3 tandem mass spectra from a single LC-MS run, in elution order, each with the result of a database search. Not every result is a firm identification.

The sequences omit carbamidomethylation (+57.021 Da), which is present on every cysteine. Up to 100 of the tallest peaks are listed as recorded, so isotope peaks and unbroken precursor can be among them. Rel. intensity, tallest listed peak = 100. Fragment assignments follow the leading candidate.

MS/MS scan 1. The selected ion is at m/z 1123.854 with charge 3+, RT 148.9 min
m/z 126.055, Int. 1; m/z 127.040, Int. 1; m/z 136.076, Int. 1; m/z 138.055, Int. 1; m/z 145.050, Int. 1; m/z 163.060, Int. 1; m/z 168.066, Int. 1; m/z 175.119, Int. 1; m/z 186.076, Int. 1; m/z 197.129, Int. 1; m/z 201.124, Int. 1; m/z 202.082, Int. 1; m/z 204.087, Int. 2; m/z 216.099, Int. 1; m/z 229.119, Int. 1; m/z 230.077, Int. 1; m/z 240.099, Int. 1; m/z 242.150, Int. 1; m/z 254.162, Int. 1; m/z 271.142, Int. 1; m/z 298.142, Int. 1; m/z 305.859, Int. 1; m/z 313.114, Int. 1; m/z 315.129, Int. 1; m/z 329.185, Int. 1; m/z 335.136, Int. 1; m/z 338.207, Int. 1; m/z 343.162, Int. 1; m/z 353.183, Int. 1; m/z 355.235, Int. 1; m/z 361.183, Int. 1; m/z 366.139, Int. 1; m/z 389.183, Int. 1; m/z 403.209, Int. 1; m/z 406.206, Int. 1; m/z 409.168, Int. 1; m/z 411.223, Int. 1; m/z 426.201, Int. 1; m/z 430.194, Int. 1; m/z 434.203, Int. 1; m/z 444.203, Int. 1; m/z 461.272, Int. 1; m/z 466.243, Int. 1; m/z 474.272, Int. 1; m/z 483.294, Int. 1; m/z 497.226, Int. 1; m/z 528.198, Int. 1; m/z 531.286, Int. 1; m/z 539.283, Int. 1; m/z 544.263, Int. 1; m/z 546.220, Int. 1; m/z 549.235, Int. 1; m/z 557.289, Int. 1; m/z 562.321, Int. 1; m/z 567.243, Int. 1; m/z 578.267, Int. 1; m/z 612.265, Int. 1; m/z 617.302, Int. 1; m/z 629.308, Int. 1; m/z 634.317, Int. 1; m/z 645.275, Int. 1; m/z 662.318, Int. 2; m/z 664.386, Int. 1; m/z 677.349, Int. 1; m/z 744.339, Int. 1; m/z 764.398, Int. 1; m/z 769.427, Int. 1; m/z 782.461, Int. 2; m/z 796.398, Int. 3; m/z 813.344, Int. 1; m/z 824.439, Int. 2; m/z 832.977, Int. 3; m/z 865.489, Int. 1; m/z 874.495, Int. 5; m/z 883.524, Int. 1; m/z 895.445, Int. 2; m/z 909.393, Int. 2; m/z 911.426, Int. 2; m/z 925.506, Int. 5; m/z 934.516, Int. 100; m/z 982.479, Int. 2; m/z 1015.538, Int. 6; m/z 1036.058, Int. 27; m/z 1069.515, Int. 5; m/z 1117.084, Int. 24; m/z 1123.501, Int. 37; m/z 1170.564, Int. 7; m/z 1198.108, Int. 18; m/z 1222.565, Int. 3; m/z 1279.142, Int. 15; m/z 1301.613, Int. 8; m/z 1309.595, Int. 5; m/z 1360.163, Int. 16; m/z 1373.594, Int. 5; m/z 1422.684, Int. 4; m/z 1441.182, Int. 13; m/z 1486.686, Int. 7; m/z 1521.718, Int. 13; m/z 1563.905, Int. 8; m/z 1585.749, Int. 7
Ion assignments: none made
Best match: no confident match
Precursor neutral mass: 3368.540 Da

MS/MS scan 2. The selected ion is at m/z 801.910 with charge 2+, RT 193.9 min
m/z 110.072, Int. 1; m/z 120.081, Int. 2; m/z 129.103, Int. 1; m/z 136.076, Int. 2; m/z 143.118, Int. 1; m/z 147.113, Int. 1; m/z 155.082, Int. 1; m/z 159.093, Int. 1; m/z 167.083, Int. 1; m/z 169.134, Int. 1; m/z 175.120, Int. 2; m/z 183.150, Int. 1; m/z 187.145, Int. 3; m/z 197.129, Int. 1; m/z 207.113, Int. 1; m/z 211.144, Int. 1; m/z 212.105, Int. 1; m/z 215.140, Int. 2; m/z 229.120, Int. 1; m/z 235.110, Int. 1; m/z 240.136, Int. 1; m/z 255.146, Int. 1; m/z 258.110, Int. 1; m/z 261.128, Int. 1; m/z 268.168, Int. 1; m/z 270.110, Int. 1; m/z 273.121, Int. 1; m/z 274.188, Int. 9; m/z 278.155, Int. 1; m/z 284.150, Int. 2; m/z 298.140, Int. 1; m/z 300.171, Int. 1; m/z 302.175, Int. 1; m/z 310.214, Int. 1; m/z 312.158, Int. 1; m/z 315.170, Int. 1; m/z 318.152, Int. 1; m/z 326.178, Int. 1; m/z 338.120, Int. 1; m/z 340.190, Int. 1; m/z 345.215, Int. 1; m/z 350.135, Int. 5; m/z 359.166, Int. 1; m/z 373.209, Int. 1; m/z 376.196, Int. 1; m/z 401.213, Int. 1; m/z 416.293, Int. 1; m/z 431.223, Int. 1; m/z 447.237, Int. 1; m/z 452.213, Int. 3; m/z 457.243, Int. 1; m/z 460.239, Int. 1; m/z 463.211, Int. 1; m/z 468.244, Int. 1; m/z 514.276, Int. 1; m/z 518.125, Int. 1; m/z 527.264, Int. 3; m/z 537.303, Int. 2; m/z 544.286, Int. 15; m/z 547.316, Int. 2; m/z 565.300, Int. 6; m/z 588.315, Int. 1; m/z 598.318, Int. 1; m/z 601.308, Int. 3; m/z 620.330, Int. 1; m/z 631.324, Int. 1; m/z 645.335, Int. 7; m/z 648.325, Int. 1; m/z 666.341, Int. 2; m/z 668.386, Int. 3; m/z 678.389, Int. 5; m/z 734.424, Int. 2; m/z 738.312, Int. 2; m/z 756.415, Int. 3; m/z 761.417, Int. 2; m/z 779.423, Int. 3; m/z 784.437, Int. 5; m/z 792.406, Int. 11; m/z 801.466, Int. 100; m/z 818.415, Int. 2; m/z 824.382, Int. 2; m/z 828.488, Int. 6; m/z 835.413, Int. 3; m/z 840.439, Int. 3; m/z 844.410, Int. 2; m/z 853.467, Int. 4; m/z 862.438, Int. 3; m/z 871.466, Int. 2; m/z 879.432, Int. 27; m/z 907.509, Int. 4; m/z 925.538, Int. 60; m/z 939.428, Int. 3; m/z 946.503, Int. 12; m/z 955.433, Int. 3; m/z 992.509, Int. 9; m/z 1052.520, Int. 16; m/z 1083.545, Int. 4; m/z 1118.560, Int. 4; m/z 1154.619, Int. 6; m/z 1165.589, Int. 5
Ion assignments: none made
Best match: unidentified
Precursor neutral mass: 1601.805 Da

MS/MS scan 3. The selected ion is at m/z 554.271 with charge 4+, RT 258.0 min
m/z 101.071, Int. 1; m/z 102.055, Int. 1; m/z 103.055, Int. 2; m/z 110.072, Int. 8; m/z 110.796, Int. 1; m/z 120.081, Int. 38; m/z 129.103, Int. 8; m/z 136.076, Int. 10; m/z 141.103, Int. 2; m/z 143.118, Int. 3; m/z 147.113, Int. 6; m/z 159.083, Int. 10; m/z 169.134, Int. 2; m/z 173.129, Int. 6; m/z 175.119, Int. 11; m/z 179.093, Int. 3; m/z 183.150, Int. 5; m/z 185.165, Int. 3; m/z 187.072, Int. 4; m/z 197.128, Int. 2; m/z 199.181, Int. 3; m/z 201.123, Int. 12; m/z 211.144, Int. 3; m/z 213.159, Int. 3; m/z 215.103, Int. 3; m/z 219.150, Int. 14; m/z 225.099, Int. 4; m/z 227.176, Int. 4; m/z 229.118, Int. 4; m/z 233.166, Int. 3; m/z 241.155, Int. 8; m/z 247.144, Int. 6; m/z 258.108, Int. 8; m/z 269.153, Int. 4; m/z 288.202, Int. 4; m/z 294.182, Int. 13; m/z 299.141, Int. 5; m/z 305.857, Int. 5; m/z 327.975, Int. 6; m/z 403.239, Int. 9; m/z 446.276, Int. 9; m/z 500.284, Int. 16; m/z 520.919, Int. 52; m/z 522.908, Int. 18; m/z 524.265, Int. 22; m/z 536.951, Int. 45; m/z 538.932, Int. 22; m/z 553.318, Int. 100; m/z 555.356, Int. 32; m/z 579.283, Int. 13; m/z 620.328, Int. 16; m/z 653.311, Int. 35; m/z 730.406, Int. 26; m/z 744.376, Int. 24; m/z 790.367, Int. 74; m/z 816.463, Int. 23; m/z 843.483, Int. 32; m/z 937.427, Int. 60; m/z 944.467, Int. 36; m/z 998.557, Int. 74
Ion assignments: 175.12 -> y1 +R, 524.27 -> y3 +WY, 653.31 -> y4 +E, 790.37 -> y5 +H, 937.43 -> y6 +F, 247.14 -> b2 +FV, 219.15 -> a2, 102.06 -> immonium E, 110.07 -> immonium H, 120.08 -> immonium F, 136.08 -> immonium Y
Best match: FVEVSHFGNIFFHEWYR - 0.90
Mods: none; Chemical formula: C109H140N26O25; Share of listed intensity explained: 28%; Species: Toxoplasma gondii; Precursor neutral mass: 2213.055 Da; Order taken from the database: F1-V2, E3-F11, W15-Y16

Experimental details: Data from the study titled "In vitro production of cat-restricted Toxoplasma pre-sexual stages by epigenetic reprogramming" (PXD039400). Species in the dataset: Homo sapiens and Toxoplasma gondii RH. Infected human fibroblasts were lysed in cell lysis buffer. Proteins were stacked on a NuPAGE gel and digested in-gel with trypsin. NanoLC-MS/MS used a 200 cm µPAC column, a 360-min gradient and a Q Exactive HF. Conditions of this sample: strain: RH AP2XII-1 mAID / AP2XI-2 mAID; material: infected human foreskin fibroblast cells; genotype: AP2XII-1 and AP2XI-2 conditional double knockdown (auxin-inducible degron); treatment: indole-3-acetic acid (AP2 depletion); time: 48 h; medium: DMEM with 10% fetal bovine serum. Proteins were subjected to digestion with trypsin. Instrument | Q Exactive HF.